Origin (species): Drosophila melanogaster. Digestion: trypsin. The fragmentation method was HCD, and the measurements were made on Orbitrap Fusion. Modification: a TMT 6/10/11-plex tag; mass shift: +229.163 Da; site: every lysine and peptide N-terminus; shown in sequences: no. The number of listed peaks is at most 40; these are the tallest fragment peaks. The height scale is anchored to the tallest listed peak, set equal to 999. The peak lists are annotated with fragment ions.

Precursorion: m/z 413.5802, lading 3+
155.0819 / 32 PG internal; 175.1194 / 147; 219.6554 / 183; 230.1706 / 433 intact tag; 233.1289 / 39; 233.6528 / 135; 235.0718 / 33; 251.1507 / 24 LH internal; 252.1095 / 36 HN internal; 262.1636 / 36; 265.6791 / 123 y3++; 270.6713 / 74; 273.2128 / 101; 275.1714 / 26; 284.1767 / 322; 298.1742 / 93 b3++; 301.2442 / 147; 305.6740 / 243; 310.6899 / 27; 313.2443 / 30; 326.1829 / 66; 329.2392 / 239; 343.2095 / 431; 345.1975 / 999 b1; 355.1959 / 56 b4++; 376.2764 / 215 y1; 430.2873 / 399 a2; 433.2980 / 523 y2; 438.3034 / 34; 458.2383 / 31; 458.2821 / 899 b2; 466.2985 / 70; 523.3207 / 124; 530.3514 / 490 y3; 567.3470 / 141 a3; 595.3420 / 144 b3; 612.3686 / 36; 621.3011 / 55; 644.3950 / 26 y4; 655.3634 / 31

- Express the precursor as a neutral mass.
  1237.719 Da, where the mass equals 3 times (m/z − 1.00728).

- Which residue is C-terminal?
  Lysine, written K.

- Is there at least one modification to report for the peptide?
  The answer is no.

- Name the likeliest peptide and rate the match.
    DLHNPGK (prob. 99%)
Probable second peptide in the scan: VHGPYDPAR [z=3] - y1 175.12, y3 343.21, y4 458.24, b2 466.30, b3 523.32, y5 621.30